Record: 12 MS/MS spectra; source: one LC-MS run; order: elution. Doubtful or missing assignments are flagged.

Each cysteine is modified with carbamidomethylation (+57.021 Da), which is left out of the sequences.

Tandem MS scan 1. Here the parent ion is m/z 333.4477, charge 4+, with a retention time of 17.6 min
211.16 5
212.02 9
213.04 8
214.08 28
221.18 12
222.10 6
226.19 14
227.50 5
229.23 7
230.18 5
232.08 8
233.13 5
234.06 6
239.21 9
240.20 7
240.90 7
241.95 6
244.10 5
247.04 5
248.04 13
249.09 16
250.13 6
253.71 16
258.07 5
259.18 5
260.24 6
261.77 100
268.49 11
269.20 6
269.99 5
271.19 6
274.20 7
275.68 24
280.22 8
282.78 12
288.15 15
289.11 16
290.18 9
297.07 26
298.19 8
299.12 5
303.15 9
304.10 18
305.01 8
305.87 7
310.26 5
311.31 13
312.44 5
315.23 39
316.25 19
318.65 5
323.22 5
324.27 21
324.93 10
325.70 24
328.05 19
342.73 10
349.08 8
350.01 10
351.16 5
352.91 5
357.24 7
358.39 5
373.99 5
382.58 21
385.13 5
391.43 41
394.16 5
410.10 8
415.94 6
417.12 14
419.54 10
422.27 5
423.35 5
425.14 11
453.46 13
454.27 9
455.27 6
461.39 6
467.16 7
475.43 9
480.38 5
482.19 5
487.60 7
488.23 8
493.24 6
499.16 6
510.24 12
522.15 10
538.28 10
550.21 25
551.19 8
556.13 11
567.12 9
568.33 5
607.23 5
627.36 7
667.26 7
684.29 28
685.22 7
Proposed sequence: GRPVT(-18.01)GPGNRPLK - 0.90
Monoisotopic mass: 1329.7630 Da; Backbone bonds with an ion: 6 of 12; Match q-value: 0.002; From protein: DNA-directed RNA polymerase subunit beta' (rpoC, P37871); Protein positions: 302-314
Peak assignments: 214.08 -> b2, 275.68 -> b6²⁺, 315.23 -> b7-H2O²⁺, 324.27 -> b7²⁺, 342.73 -> y6²⁺, 357.24 -> y3, 391.43 -> y7²⁺, 493.24 -> b5, 550.21 -> b6, 551.19 -> b6 13C, 627.36 -> y5, 684.29 -> y6, 685.22 -> y6 13C

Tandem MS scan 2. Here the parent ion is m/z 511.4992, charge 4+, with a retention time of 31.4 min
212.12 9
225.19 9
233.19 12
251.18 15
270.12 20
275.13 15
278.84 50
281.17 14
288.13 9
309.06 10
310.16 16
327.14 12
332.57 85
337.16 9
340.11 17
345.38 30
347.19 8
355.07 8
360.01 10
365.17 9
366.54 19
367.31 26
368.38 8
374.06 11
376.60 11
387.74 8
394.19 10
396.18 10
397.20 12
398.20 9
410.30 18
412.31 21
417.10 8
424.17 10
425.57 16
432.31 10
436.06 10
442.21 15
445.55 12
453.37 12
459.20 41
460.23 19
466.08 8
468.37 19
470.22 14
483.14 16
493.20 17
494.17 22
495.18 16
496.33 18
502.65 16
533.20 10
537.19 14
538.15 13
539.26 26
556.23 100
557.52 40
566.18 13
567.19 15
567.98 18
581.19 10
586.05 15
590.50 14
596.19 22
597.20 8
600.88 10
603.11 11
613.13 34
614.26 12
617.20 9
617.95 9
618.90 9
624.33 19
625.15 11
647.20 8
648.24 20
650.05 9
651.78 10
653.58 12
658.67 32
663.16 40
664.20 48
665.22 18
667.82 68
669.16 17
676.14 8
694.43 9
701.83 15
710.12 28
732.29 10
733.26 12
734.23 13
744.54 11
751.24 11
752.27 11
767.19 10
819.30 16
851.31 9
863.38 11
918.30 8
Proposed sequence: TADSHLGHVFND(-18.01)GPGPNGLR - 0.70
Peak assignments: 278.84 -> y5²⁺, 288.13 -> y2 or b3, 459.20 -> y4, 533.20 -> b10²⁺, 556.23 -> y5, 590.50 -> b11²⁺, 613.13 -> y6 or y12²⁺, 664.20 -> b7-H2O, 665.22 -> b7-H2O 13C, 744.54 -> b15²⁺, 819.30 -> b8, 918.30 -> b9

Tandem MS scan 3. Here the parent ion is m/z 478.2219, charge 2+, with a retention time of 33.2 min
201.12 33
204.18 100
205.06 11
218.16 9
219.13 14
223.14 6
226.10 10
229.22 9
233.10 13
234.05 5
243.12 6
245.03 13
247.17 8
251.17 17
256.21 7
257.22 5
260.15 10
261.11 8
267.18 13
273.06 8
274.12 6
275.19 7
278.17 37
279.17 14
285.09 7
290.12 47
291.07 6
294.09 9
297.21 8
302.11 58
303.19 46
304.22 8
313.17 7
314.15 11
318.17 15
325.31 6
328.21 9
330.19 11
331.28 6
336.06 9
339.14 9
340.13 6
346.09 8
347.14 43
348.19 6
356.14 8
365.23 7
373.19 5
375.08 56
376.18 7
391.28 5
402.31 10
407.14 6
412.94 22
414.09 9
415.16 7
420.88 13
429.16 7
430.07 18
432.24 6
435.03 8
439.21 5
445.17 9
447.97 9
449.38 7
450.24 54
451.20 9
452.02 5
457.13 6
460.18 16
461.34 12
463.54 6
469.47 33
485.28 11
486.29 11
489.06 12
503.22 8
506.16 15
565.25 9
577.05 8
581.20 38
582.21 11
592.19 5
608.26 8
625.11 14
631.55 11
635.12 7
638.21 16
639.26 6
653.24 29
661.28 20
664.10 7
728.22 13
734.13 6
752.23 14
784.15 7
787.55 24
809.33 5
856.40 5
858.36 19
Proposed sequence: GD(-18.01)YGMFVGK - 0.85
Monoisotopic mass: 954.4269 Da; Backbone bonds with an ion: 6 of 8; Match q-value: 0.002; From protein: Nucleoside diphosphate kinase (ndk, P31103); Protein positions: 104-112
Peak assignments: 204.18 -> y2, 290.12 -> a3, 318.17 -> b3, 375.08 -> b4, 376.18 -> b4 13C, 432.24 -> y4-H2O, 450.24 -> y4, 451.20 -> y4 13C, 469.47 -> precursor-H2O²⁺, 506.16 -> b5, 581.20 -> y5, 582.21 -> y5 13C, 635.12 -> b6-H2O, 638.21 -> y6, 639.26 -> y6 13C, 653.24 -> b6, 752.23 -> b7, 809.33 -> b8

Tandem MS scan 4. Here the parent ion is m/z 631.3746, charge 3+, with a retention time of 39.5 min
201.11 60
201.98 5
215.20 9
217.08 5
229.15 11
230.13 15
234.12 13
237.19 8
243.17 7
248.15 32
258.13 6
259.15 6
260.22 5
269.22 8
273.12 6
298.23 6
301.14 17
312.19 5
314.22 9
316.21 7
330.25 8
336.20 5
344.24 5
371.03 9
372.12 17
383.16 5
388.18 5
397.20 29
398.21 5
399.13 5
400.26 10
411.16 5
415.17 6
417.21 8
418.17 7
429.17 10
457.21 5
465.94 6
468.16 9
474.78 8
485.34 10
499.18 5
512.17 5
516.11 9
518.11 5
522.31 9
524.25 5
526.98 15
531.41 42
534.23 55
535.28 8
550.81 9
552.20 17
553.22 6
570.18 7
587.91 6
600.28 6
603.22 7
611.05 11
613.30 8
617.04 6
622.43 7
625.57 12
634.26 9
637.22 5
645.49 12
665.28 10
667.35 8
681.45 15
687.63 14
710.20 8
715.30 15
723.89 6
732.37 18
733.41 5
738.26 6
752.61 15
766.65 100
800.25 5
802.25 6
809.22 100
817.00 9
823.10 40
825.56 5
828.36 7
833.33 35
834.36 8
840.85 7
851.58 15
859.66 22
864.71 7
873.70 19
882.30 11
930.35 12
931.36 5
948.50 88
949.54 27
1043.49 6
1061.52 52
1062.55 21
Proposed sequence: LEGNRPATGRPVLLGITK - 0.99
Monoisotopic mass: 1891.1003 Da; Backbone bonds with an ion: 8 of 17; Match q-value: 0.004; From protein: DNA-directed RNA polymerase subunit beta' (rpoC, P37871); Protein positions: 1108-1125
Peak assignments: 215.20 -> a2, 230.13 -> y2-H2O, 243.17 -> b2, 248.15 -> y2, 344.24 -> y3-NH3, 397.20 -> b4-NH3, 398.21 -> b4-NH3 13C, 400.26 -> y4-H2O, 526.98 -> b10²⁺, 531.41 -> y5, 550.81 -> y16³⁺, 552.20 -> b5-H2O, 570.18 -> b5, 613.30 -> y12²⁺, 667.35 -> b6, 681.45 -> b13²⁺, 766.65 -> b15²⁺, 823.10 -> b16²⁺, 825.56 -> y16²⁺, 873.70 -> b17²⁺

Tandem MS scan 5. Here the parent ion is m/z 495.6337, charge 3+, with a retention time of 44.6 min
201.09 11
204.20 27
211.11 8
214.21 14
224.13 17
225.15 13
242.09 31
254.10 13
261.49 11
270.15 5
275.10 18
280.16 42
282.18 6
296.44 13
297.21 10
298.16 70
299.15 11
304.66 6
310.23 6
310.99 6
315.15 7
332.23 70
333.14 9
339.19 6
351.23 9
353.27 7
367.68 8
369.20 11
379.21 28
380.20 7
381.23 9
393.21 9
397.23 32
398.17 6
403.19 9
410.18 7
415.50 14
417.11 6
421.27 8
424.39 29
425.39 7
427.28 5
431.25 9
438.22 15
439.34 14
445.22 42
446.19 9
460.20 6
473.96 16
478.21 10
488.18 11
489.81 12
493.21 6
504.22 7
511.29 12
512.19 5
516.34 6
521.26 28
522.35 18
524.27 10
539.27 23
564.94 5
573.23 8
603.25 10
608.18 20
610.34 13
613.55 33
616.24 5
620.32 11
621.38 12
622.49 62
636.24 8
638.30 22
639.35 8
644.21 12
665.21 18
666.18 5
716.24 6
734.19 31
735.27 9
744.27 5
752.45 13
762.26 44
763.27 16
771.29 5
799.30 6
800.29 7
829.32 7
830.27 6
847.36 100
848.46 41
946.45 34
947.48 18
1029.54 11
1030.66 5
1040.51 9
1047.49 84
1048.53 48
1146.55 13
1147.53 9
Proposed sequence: KIPVTVLS(-18.01)GYLGAGK - 0.85
Monoisotopic mass: 1483.8762 Da; Backbone bonds with an ion: 12 of 14; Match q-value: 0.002; From protein: Zinc chaperone YciC (yciC, P94400); Protein positions: 3-17
Peak assignments: 204.20 -> y2, 224.13 -> b2-H2O, 242.09 -> b2, 270.15 -> b5²⁺, 275.10 -> y3, 304.66 -> y6²⁺, 315.15 -> y4-NH3, 332.23 -> y4, 339.19 -> b3, 424.39 -> y9²⁺, 427.28 -> y5-H2O, 438.22 -> b4, 445.22 -> y5, 446.19 -> y5 13C, 473.96 -> y10²⁺, 489.81 -> precursor-H2O³⁺, 511.29 -> a5, 521.26 -> b5-H2O or b10²⁺, 524.27 -> y11²⁺, 539.27 -> b5, 608.18 -> y6, 610.34 -> a6, 620.32 -> b6-H2O, 622.49 -> y13²⁺, 638.30 -> b6, 639.35 -> b6 13C, 665.21 -> y7, 666.18 -> y7 13C, 716.24 -> y8-H2O, 734.19 -> y8, 735.27 -> y8 13C, 829.32 -> y9-H2O, 847.36 -> y9, 848.46 -> y9 13C, 946.45 -> y10, 947.48 -> y10 13C, 1040.51 -> b10, 1047.49 -> y11, 1048.53 -> y11 13C, 1146.55 -> y12, 1147.53 -> y12 13C

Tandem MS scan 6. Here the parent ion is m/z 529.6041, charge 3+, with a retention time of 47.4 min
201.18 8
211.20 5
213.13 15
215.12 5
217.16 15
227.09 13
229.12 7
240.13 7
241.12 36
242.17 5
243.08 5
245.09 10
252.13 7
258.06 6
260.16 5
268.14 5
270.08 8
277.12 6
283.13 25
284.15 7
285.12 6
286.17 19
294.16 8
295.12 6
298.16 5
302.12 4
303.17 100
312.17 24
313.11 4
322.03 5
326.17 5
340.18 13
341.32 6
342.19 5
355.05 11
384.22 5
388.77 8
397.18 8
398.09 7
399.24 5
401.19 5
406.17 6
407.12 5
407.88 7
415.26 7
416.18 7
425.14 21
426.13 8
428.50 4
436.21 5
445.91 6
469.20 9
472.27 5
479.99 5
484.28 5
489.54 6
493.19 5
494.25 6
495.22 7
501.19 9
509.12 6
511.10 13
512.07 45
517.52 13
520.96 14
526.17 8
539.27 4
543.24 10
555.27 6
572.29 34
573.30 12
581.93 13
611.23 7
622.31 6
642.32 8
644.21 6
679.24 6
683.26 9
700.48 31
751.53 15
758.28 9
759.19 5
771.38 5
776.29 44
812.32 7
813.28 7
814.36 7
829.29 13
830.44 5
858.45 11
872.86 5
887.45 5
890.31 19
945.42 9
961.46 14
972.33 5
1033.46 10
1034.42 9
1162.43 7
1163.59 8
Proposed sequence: LTEVE(-18.01)GFEQFLHR - 0.60 or LTE(-18.01)VEGFEQFLHR - 0.15 or LT(-18.01)EVEGFEQFLHR - 0.05
Positional isomers that this scan does not fully resolve.
Peak assignments under the best match: 215.12 -> b2, 294.16 -> y2-H2O, 312.17 -> y2, 425.14 -> y3, 426.13 -> y3 13C, 517.52 -> y8²⁺, 526.17 -> a5, 572.29 -> y4, 573.30 -> y4 13C, 581.93 -> b10²⁺, 611.23 -> b6, 622.31 -> y10²⁺, 683.26 -> y5-NH3, 700.48 -> y5, 758.28 -> b7, 759.19 -> b7 13C, 829.29 -> y6, 830.44 -> y6 13C, 887.45 -> b8, 1033.46 -> y8, 1162.43 -> b10

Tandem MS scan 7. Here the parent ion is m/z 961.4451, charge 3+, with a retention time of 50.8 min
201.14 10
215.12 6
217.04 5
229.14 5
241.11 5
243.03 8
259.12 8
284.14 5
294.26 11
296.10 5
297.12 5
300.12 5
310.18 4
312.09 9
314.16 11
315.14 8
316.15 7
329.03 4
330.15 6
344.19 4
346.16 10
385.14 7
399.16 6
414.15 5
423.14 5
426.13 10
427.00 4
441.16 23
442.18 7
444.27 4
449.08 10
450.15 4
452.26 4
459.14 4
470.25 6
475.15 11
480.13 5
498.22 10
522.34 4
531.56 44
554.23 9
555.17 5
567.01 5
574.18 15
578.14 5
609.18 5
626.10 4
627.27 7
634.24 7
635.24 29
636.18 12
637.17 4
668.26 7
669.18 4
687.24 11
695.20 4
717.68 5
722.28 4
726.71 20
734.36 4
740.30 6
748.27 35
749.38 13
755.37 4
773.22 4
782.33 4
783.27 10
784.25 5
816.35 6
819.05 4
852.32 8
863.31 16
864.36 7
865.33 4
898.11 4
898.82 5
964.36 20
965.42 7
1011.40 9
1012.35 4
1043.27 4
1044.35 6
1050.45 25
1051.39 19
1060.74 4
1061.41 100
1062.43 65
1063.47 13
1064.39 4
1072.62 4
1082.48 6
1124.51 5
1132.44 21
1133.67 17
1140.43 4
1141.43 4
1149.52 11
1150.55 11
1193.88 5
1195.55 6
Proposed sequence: GEPTLELN(+0.98)DKGGYFDLAPTDLGENCR - 0.60
Peak assignments: 284.14 -> b3, 314.16 -> b6²⁺, 385.14 -> b4, 449.08 -> y3, 450.15 -> y3 13C, 498.22 -> b5, 531.56 -> y9²⁺, 578.14 -> y4, 627.27 -> b6, 635.24 -> y5, 636.18 -> y5 13C, 722.28 -> b7-H2O, 740.30 -> b7, 748.27 -> y6, 749.38 -> y6 13C, 863.31 -> y7, 964.36 -> y8, 965.42 -> y8 13C, 1044.35 -> y9-NH3, 1061.41 -> y9, 1062.43 -> y9 13C, 1124.51 -> b21²⁺, 1132.44 -> y10

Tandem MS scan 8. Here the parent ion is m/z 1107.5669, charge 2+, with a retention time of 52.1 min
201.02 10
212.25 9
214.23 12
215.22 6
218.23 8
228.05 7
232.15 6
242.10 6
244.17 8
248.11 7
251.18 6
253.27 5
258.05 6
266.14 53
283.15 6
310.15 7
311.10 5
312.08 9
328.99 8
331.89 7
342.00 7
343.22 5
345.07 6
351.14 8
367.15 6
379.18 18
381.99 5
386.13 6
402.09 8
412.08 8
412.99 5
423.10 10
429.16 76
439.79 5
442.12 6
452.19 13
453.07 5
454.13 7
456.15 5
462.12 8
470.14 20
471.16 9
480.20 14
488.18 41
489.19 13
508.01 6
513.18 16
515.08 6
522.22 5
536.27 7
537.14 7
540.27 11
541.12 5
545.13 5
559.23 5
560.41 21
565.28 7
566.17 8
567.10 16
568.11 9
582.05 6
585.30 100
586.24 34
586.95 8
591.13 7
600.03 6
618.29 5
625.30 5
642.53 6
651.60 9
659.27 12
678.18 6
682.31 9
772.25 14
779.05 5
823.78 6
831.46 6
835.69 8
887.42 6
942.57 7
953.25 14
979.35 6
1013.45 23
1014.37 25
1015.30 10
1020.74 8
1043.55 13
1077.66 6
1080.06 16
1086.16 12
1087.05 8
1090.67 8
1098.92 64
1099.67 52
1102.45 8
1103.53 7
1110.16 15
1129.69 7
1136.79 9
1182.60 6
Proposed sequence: EAIRN(+0.98)GVTMLDTAYIYGIGR - 0.90
Monoisotopic mass: 2213.1151 Da; Backbone bonds with an ion: 8 of 19; From protein: Aldo-keto reductase IolS (iolS, P46336); Protein positions: 43-62
Peak assignments: 201.02 -> b2, 232.15 -> y2, 345.07 -> y3, 402.09 -> y4, 442.12 -> a4, 452.19 -> b4-H2O, 470.14 -> b4, 565.28 -> y5, 567.10 -> b5-H2O, 585.30 -> b5, 586.24 -> b5 13C, 625.30 -> b6-NH3, 1013.45 -> y9, 1098.92 -> precursor-H2O²⁺

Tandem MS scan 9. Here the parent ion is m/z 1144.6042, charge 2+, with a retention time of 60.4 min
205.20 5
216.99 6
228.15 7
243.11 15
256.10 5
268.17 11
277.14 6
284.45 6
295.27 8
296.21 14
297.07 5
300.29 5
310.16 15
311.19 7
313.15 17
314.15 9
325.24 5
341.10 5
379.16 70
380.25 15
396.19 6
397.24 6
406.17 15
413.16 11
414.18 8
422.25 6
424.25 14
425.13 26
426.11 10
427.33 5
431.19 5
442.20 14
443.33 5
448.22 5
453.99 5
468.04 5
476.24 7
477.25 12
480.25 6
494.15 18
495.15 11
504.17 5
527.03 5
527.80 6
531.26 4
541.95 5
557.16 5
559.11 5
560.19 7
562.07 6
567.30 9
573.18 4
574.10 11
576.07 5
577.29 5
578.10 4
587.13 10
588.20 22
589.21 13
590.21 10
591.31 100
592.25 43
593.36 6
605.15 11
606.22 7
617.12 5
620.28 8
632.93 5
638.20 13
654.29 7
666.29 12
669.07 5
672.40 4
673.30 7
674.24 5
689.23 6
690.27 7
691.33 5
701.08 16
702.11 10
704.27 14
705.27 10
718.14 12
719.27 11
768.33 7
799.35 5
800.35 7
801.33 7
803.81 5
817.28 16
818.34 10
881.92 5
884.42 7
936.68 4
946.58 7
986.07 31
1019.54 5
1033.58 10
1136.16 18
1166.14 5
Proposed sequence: QALEYLVQGGPVSEILPN(+0.98)GFR - 0.95
Monoisotopic mass: 2287.1848 Da; Backbone bonds with an ion: 8 of 20; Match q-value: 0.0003; From protein: Spore germination protein GerM (gerM, P39072); Protein positions: 106-126
Peak assignments: 296.21 -> b3-NH3, 313.15 -> b3, 379.16 -> y3, 380.25 -> y3 13C, 424.25 -> b4-H2O, 425.13 -> b4-NH3, 426.11 -> b4-NH3 13C, 442.20 -> b4, 443.33 -> b4 13C, 476.24 -> y4-H2O, 494.15 -> y4, 573.18 -> y5-H2O, 574.10 -> y5-NH3, 577.29 -> a5, 587.13 -> b5-H2O, 588.20 -> b5-NH3, 591.31 -> y5, 592.25 -> y5 13C, 605.15 -> b5, 690.27 -> a6, 704.27 -> y6, 817.28 -> b7 or y7, 1033.58 -> y9

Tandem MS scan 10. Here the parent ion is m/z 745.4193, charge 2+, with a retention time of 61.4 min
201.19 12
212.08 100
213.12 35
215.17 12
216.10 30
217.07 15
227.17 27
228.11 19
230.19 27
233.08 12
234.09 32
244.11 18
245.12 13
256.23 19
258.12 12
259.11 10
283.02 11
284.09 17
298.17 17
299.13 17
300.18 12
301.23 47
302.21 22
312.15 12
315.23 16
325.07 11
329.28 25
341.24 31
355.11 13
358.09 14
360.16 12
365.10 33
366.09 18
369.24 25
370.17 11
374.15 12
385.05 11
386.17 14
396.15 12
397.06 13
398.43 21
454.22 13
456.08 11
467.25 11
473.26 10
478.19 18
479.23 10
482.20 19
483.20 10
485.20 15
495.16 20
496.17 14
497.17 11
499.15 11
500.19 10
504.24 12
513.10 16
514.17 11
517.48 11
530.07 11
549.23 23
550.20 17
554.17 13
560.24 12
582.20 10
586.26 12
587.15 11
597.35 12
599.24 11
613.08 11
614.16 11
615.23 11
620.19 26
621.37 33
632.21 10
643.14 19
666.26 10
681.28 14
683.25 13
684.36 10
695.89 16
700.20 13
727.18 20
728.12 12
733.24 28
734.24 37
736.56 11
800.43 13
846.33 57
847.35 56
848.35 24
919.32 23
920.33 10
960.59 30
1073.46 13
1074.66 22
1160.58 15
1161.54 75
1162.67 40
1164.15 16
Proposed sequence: no confident match

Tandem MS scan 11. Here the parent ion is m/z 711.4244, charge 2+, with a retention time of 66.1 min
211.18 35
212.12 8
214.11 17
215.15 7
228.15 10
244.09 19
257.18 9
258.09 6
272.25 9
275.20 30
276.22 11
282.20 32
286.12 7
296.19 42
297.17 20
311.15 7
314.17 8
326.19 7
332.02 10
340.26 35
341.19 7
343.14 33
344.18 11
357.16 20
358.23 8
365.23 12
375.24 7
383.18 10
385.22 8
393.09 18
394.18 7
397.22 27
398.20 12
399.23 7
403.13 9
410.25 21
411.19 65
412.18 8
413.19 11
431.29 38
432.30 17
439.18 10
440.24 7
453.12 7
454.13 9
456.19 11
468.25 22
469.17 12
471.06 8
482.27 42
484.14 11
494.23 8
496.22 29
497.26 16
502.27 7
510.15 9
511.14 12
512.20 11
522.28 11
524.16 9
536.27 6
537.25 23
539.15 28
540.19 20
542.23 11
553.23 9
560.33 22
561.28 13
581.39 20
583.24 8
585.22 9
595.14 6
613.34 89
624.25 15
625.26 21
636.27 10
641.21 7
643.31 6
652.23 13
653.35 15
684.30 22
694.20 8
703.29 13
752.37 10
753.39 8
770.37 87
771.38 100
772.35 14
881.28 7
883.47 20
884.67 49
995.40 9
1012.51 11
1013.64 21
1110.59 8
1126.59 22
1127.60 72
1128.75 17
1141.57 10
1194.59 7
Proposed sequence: PVVNELPIEGVKK - 0.99
Monoisotopic mass: 1420.8290 Da; Backbone bonds with an ion: 8 of 12; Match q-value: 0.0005; From protein: Iron-sulfur cluster assembly protein SufD (sufD, O32165); Protein positions: 414-426
Peak assignments: 257.18 -> y2-H2O, 275.20 -> y2, 296.19 -> b3, 410.25 -> b4, 431.29 -> y4, 522.28 -> b5-NH3, 539.15 -> b5, 560.33 -> y5, 613.34 -> y11²⁺, 770.37 -> y7, 883.47 -> y8, 1012.51 -> y9, 1126.59 -> y10

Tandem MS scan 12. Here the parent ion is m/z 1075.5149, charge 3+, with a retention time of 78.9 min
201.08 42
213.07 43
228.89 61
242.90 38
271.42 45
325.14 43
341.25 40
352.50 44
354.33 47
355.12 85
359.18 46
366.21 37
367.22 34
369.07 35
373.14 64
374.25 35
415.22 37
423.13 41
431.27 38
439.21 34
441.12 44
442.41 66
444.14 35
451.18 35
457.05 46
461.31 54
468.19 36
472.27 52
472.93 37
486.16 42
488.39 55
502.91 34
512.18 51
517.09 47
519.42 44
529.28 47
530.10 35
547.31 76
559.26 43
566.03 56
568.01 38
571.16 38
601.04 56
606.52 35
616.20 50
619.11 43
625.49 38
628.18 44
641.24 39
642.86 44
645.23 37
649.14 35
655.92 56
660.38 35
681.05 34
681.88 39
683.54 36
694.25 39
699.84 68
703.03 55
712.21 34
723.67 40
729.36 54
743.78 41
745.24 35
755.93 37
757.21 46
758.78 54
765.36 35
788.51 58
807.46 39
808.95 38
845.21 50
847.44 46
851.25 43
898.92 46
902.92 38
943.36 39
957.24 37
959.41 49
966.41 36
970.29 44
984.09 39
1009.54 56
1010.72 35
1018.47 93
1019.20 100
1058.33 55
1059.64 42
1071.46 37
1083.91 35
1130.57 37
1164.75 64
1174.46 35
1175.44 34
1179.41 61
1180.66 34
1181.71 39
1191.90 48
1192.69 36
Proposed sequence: EAGEKEDDGTVVGSELTDYAVQNKEQGLNK as its M+1 isotope - 0.30
Peak assignments: 201.08 -> b2, 431.27 -> y4, 559.26 -> y5, 808.95 -> b16²⁺

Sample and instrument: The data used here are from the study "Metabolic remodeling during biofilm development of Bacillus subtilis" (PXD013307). The specimen is from Bacillus subtilis subsp. subtilis NCIB 3610 = ATCC 6051 = DSM 10. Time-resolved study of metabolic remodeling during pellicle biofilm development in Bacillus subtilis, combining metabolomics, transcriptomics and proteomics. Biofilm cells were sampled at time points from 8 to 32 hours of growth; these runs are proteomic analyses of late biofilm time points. The proteins underwent trypsin digestion. Fragment ions were generated by HCD. Fragment masses are of low resolution, good to about 0.5 m/z.